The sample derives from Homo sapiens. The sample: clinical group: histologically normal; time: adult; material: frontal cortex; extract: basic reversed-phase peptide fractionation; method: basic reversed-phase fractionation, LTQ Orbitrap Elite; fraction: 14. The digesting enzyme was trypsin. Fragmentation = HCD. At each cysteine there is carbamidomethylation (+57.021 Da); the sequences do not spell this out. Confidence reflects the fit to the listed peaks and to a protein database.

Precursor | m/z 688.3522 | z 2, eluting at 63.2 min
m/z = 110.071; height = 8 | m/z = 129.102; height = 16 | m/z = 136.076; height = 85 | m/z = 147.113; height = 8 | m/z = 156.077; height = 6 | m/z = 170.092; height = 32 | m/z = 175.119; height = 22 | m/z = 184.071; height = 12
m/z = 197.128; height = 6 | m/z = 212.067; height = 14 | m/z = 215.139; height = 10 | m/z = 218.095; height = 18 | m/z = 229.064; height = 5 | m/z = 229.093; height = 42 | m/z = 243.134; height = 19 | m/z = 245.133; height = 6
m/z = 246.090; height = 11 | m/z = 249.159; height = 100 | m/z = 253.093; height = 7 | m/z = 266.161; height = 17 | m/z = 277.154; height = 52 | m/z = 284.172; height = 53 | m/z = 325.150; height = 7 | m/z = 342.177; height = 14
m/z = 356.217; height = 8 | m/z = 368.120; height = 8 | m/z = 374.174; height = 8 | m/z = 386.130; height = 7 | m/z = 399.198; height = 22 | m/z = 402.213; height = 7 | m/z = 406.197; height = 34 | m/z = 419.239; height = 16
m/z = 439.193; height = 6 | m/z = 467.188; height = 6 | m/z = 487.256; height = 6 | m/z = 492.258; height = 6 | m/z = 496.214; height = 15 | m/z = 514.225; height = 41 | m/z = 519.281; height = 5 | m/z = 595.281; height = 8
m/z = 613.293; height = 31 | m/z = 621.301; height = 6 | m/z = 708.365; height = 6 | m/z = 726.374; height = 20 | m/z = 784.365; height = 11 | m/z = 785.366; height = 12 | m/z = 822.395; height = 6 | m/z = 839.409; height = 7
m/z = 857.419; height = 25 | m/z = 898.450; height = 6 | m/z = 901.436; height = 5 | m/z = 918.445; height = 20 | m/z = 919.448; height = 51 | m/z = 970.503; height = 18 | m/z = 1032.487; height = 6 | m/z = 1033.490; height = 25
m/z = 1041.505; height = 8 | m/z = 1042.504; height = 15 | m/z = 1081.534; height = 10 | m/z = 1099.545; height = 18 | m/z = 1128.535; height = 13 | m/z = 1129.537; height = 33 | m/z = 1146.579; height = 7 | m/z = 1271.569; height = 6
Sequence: YLELMIVN(+0.98)DHK
Posterior probability: 99%
Chemical formula: C62H98N14O19S
Theoretical neutral mass: 1374.6853 Da
Precursor error: +3.3 ppm
Matched intensity: 59%
Protein match: Disintegrin and metalloproteinase domain-containing protein 23 (ADAM23, O75077)
Position in protein: 300-310
Taxon: Homo sapiens
Neutral mass: 1374.690 Da
Residues whose order the peaks leave open: Y1-L2
Annotation: H immonium (110.071), y1-H2O+ (129.102), Y immonium (136.076), y1+ (147.113), int(LE-CO) (215.139), int(LE) (243.134), int(LM) (245.133), a2+ (249.159), int(DH) (253.093), y2-H2O+ (266.161), b2+ (277.154), y2+ (284.172), int(LEL) (356.217), int(N(+0.98)DH) (368.120), int(ELM) (374.174), y3+ (399.198), b3+ (406.197), int(VN(+0.98)DH) (467.188), int(LELM) (487.256), y4-H2O+ (496.214), y4+ (514.225), b4+ (519.281), y5-H2O+ (595.281), y5+ (613.293), y6-H2O+ (708.365), y6+ (726.374), y7-H2O+ (839.409), y7+ (857.419), y8+ (970.503), y9-H2O+ (1081.534), y9+ (1099.545)